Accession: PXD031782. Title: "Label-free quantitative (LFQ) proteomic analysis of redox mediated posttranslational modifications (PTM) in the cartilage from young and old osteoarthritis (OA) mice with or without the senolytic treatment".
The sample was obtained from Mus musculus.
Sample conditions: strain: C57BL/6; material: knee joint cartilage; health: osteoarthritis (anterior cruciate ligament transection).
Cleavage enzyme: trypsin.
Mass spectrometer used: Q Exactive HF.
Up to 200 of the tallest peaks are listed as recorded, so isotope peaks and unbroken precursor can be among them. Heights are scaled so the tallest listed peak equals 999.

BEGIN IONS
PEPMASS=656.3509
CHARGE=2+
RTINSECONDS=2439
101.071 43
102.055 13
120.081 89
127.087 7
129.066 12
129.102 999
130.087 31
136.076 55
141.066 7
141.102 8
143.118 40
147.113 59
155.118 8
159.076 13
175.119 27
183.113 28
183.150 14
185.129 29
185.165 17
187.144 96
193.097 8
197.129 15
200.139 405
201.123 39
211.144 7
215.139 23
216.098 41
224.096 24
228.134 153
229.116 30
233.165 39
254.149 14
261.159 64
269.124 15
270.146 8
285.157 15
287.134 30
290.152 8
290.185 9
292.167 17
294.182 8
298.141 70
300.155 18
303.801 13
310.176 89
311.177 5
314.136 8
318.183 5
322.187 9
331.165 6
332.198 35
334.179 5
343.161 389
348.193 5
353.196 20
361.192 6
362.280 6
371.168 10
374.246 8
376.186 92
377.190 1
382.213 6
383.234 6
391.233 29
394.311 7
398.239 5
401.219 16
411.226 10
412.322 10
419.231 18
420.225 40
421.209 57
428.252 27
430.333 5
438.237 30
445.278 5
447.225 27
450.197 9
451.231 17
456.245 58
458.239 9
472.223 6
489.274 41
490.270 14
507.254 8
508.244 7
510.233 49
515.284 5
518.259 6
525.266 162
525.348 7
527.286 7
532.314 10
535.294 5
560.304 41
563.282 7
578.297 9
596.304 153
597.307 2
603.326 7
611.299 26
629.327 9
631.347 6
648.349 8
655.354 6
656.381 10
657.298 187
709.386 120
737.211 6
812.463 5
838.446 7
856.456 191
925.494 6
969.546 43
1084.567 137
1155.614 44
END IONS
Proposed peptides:
#1 (cam)-VADIFLASQYK - 85%
Modified residues: carbamidomethylation on the N-terminus
Elemental formula: C61H94N14O18
Theoretical neutral mass: 1310.6871 Da
Share of listed intensity explained: 78%
Bonds covered: 10 of 10
Source protein: Phospholipase B-like 1 (Plbd1, Q8VCI0)
Position in protein: 495-505
Peak identities: 147.113 y1; 310.176 y2; 438.237 y3; 525.266 y4; 596.304 y5; 709.386 y6; 856.456 y7; 969.546 y8; 1084.567 y9; 1155.614 y10; 228.134 b2; 343.161 b3; 456.245 b4; 130.087 y1-NH3; 292.167 y2-H2O; 420.225 y3-H2O; 421.209 y3-NH3; 507.254 y4-H2O; 508.244 y4-NH3; 838.446 y7-H2O; 129.102 a1; 200.139 a2; 428.252 a4; 141.066 internal AS-H2O; 159.076 internal AS; 185.129 internal LA; 201.123 internal DI-CO; 216.098 internal SQ; 229.116 internal DI; 233.165 internal IF-CO; 261.159 internal IF; 269.124 internal ASQ-H2O; 287.134 internal ASQ; 300.155 internal ADI; 332.198 internal FLA; 374.246 internal IFL; 376.186 internal DIF; 419.231 internal FLAS; 445.278 internal IFLA; 447.225 internal ADIF; 450.197 internal ASQY; 489.274 internal DIFL; 101.071 immonium Q; 120.081 immonium F; 136.076 immonium Y; 311.177 y2 iso1; 377.190 internal DIF iso1; 597.307 y5 iso1